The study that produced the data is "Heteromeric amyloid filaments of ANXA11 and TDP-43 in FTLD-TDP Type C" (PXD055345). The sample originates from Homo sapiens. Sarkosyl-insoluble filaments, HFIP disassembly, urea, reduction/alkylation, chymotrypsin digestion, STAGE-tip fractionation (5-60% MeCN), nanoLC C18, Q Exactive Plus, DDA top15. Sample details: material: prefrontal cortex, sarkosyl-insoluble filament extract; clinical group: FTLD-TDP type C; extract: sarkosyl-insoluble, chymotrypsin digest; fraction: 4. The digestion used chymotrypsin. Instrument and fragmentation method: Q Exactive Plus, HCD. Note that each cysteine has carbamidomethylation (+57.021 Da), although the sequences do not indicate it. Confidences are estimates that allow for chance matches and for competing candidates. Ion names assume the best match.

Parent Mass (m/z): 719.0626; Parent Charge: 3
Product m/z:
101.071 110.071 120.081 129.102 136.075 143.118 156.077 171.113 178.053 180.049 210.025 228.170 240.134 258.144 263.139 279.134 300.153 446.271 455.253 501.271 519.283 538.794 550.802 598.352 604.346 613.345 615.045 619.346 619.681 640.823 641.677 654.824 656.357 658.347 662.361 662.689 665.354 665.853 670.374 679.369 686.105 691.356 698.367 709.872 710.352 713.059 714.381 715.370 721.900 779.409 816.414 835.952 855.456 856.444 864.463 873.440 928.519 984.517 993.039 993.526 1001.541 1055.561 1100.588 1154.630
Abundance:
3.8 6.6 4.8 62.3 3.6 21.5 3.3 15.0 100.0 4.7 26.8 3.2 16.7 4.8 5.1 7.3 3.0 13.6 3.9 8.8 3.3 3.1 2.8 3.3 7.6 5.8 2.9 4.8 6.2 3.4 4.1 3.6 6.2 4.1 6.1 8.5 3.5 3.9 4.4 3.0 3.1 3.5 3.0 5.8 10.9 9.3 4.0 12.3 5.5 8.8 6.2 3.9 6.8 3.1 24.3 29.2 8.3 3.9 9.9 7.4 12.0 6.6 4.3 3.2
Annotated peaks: 446.271 (y4) | 658.347 (y6 +PD) | 715.370 (y7 +G) | 816.414 (y8 +T) | 873.440 (y9 +G) | 1001.541 (y10 +K) | 501.271 (y10++) | 1100.588 (y11 +V) | 550.802 (y11++) | 665.354 (y13++ +TQ) | 721.900 (y14++ +L) | 779.409 (y15++ +D) | 835.952 (y16++ +I) | 864.463 (y17++ +G) | 928.519 (y18++ +K) | 619.346 (y18+++) | 993.039 (y19++ +E) | 662.361 (y19+++) | 171.113 (b2 +AV) | 300.153 (b3 +E) | 598.352 (b6 +KGI) | 1055.561 (b10) | 1154.630 (b11 +V) | 670.374 (b13++ +KG) | 855.456 (b17++) | 984.517 (y10-NH3) | 656.357 (y13-H2O++) | 455.253 (b9-H2O++) | 519.283 (b10-H2O++) | 143.118 (a2) | 713.059 (precursor-H2O+++) | 228.170 (int VK) | 240.134 (int EK-H2O) | 258.144 (int EK) | 101.071 (imm(Q)) | 619.681 (y18+++ M+1) | 662.689 (y19+++ M+1) | 665.853 (y13++ M+1)
Peptide candidates:
1. AVEKGIDLTQVKGTGPDGRIT	secure
Mods: none
Calculated mass: 2154.1644 Da
Backbone bonds with an ion: 14 of 20
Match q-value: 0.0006
Source protein: Dihydrolipoyllysine-residue acetyltransferase component of pyruvate dehydrogenase complex, mitochondrial (DLAT, P10515)
Location: 365-385
Protein's organism: Homo sapiens
Measured neutral mass: 2154.166 Da
Specificity: one end was not made by the enzyme
Order taken from the database: A1-V2, T9-Q10, P16-D17, G18-T21